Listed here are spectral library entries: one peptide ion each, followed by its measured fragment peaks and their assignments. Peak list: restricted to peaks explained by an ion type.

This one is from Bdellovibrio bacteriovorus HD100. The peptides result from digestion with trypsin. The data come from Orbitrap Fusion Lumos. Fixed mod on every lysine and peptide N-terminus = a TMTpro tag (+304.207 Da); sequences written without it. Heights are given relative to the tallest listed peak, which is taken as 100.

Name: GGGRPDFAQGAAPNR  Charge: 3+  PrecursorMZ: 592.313
175.12 43 y1
229.13 15 y4^2
272.14 12 y2-NH3
305.21 12 whole tag
316.69 21 b4^2
362.24 10 b1
369.19 63 y3-NH3
386.21 31 y3
422.73 77 b6^2
440.22 13 y4-NH3
457.25 15 y4
528.29 16 y5
585.31 42 y6
615.35 42 b4-NH3
659.85 59 b11^2
695.36 42 b12^2
713.37 29 y7
784.40 33 y8
914.46 13 y9-NH3
931.47 100 y9
1143.55 66 y11
Match confidence: very high, 99%

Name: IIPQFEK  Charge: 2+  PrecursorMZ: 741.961
226.12 3 int(PQ)
305.21 19 whole tag
373.19 3 int(PQF)
390.30 25 a1
418.30 92 b1
451.32 27 y1
468.26 1 y5-NH3^2
476.77 4 y5^2
503.39 9 a2
531.38 71 b2
580.36 16 y2
727.43 23 y3
756.49 6 b4
838.46 3 y4-NH3
855.49 5 y4
875.57 2 a5
903.56 3 b5
934.53 3 y5-H2O
935.52 1 y5-NH3
952.54 100 y5
1032.60 5 b6
1065.62 20 y6
Match confidence: very high, 99%

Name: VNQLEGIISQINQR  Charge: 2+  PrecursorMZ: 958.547
305.21 24 whole tag
376.29 54 a1
400.19 26 y3-NH3
404.28 92 b1
518.32 36 b2
530.31 18 y4
646.38 61 b3
745.39 43 y6
759.47 36 b4
858.48 38 y7
888.51 28 b5
945.53 47 b6
949.54 24 precursor-H2O^2
950.03 64 precursor-NH3^2
1028.57 100 y9
1058.61 25 b7
1157.62 57 y10
1270.70 29 y11
1398.77 23 y12
1495.78 27 y13-NH3
1512.81 87 y13
Match confidence: very high, 99%

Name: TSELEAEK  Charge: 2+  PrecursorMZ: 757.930
305.21 48 whole tag
406.26 35 b1
451.32 73 y1
493.29 29 b2
580.36 38 y2
594.34 28 a3
622.33 66 b3
651.40 88 y3
735.42 59 b4
748.92 33 precursor-H2O^2
780.44 46 y4
864.46 100 b5
893.52 36 y5
935.50 43 b6
1064.54 81 b7
Match confidence: very high, 99%

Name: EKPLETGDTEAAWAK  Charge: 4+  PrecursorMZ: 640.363
159.09 54 immonium W
213.09 2 int(ET-H2O)
230.13 5 int(AW-CO)
231.10 3 int(ET)
256.09 4 int(TGD-H2O)
258.12 6 int(AW)
274.10 4 int(TGD)
302.13 1 int(TEA)
305.21 5 whole tag
329.16 1 int(AAW)
340.19 1 int(PLE)
346.21 13 y3-NH3^2
354.72 4 y3^2
433.78 36 b2^2
434.26 4 b1
451.32 73 y1
482.31 3 b3^2
522.36 100 y2
538.85 33 b4^2
603.37 58 b5^2
644.89 4 b6-H2O^2
653.90 24 b6^2
682.41 12 b7^2
708.44 36 y3
739.92 51 b8^2
779.47 9 y4
781.44 27 b9-H2O^2
790.44 24 b9^2
845.96 9 b10-H2O^2
854.96 53 b10^2
890.48 46 b11^2
917.00 2 b12-H2O^2
926.00 24 b12^2
Match confidence: very high, 99%